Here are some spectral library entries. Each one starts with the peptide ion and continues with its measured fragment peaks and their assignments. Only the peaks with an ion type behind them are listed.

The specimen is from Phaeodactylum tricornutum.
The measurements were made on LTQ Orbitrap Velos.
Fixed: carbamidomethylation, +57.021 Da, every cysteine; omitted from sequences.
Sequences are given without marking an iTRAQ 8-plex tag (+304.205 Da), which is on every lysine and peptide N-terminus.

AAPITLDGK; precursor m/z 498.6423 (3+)
183.15 7 internal-PI-CO
211.14 4 internal-PI
305.21 16 whole tag
312.19 4 y3++
376.25 37 b1
419.28 10 a2
447.28 100 b2
448.29 7 b2 isotope
451.31 21 y1
508.33 34 y2
551.31 8 y8-NH3++
605.36 4 y3-H2O
623.36 41 y3
629.42 7 a4
657.42 20 b4
736.44 9 y4
740.45 15 b5-H2O
741.47 4 b5-H2O isotope
758.46 10 b5
837.50 6 y5
Confidence: 99%